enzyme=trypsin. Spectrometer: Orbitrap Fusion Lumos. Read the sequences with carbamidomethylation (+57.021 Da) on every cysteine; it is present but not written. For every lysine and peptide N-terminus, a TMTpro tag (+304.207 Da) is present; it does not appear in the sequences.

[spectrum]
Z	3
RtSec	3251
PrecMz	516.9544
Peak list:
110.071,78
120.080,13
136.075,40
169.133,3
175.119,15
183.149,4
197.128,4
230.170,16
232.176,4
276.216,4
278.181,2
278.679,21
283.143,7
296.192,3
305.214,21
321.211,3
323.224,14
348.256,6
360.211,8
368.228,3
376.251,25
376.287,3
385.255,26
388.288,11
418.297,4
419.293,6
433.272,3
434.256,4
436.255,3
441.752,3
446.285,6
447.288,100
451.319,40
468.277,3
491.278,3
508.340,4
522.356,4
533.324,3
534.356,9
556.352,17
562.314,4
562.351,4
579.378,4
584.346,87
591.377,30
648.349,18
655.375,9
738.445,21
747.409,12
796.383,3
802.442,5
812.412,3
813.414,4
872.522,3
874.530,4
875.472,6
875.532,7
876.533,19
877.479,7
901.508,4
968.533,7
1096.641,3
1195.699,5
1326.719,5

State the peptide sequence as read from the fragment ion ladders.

Neutral mass 1547.841 Da (precursor m/z 516.9544, 3+).

y ions read from the C-terminal end; the starting point is water plus a proton (19.018):
y1 451.319: +432.301 = K(+304.21)
y3 655.375: +204.056 = a gap (could be G + M(+15.99), in either order)
y4 802.442: +147.067 = F
What is left from the last y ion to MH+: 746.41 = a stretch of undetermined residues

Reading from the N-terminal end, the b series starts at a proton (1.007):
b1 376.251: +375.244 = A with the terminal +304.21
b2 447.288: +71.037 = A
b3 584.346: +137.058 = H
b4 747.409: +163.063 = Y

Combined: AAHYF<gap 204.056>K. These steps give only the mass of each gap.

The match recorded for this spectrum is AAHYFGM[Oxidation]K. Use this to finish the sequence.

GM[Oxidation] weighs 204.057, for the gap of 204.056.
Peptide mass: 1547.842 Da (calculated).

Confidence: almost certain
Matched peaks: immonium H at 110.071 | immonium F at 120.080 | immonium Y at 136.075 | cleaved tag at 305.214 | a1 at 348.256 | b1 at 376.251 | a2 at 419.293 | b2 at 447.288 | y1 at 451.319 | y2-CH4SO at 534.356 | a3 at 556.352 | b3 at 584.346 | y3-CH4SO at 591.377 | y3 at 655.375 | y4-CH4SO at 738.445 | b4 at 747.409 | y4 at 802.442 | y5-CH4SO at 901.508